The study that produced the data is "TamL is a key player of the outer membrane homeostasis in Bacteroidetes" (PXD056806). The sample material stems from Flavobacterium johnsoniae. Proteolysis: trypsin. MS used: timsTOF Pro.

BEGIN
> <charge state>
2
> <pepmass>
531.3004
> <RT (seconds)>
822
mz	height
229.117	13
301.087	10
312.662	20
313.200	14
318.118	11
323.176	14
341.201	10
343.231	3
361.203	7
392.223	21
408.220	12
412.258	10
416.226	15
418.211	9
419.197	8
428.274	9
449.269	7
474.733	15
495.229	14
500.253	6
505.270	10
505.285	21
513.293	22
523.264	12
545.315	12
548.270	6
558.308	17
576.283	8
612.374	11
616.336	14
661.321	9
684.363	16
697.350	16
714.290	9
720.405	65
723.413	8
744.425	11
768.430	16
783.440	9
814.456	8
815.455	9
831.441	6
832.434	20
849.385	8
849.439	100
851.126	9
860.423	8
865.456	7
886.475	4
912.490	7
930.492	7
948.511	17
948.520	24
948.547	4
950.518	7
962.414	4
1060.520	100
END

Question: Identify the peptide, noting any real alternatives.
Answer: IVESKPNKF
Posterior probability: 0.99

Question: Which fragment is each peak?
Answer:
y3	408.220
y4	505.270
y6	720.405
y7	849.439
y8	948.511
b7	768.430
y5-NH3	616.336
y7-H2O	831.441
y7-NH3	832.434
y7-H2O^2+	416.226
y8-H2O	930.492

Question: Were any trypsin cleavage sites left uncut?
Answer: 1 missed: after K8.

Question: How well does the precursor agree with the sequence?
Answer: The calculated m/z equals 531.3031; accordingly, the error equals -5.1 ppm.